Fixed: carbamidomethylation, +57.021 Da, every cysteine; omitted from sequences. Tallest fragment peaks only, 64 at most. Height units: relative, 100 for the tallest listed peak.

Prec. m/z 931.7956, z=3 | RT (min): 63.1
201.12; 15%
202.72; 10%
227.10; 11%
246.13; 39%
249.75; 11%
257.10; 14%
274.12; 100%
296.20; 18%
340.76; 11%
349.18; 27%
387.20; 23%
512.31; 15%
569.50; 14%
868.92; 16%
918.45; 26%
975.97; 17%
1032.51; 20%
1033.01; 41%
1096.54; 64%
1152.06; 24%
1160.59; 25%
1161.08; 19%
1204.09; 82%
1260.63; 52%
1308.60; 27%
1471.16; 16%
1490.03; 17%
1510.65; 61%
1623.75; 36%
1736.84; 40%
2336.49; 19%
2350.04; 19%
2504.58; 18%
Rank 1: LCLSQGALDVLISDTEERDESIW(ox)K
Match confidence: tentative
Neutral mass: 2792.365 Da
Identified fragments: 349.18 -> y2; 1308.60 -> y10; 1510.65 -> y12; 1623.75 -> y13; 1736.84 -> y14; 868.92 -> y14 2+; 918.45 -> y15 2+; 975.97 -> y16 2+; 1032.51 -> y17 2+; 1096.54 -> y19 2+; 1204.09 -> y21 2+; 1260.63 -> y22 2+; 274.12 -> b2; 387.20 -> b3; 1152.06 -> y20-NH3 2+; 246.13 -> a2; 201.12 -> internal-LS; 1033.01 -> y17 2+ isotope

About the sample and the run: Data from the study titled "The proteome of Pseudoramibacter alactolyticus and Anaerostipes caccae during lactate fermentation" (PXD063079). The study's record names Anaerostipes caccae and Pseudoramibacter alactolyticus. Proteins were digested with trypsin. For these measurements the instrument was Q Exactive and fragmentation was done by HCD.